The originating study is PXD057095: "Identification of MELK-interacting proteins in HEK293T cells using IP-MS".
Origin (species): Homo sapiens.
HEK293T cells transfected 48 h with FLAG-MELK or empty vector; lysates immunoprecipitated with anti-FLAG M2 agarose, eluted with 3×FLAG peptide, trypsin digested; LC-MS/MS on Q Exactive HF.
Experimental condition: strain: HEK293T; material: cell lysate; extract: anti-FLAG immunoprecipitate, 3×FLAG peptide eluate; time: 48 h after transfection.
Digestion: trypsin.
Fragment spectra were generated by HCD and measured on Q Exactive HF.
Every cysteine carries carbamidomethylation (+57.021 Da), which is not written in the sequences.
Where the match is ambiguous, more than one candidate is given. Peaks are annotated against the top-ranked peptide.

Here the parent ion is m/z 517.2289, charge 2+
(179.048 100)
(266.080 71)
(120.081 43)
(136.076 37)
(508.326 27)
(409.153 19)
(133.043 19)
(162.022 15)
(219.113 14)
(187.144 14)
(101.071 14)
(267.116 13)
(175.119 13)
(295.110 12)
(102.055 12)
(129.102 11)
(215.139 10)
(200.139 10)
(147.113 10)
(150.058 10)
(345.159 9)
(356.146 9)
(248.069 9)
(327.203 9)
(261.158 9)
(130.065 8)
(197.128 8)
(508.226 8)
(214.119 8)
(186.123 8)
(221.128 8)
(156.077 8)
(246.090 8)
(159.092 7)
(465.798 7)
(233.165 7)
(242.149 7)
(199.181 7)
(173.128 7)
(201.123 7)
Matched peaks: y1 = 179.048, y2 = 266.080, b2 = 295.110, b3 = 409.153, b4 = 508.226, y2-H2O = 248.069, a2 = 267.116, NV-CO internal = 186.123, NV internal = 214.119, LF-CO internal = 233.165, MN internal = 246.090, LF internal = 261.158, NVL internal = 327.203, MNV internal = 345.159, imm F = 120.081, imm C(cam) = 133.043, imm Y = 136.076
Peptide call: YMNVLFSC
P(correct): 98%
Mods: only the fixed ones; Bonds covered: 5 of 7; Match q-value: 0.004; From protein: Unconventional myosin-Id (MYO1D, O94832); Residues: 854-861; Species: Homo sapiens; Measured neutral mass: 1032.443 Da; Termini: one end was not made by the enzyme; Residues whose order the peaks leave open: Y1-M2, L5-F6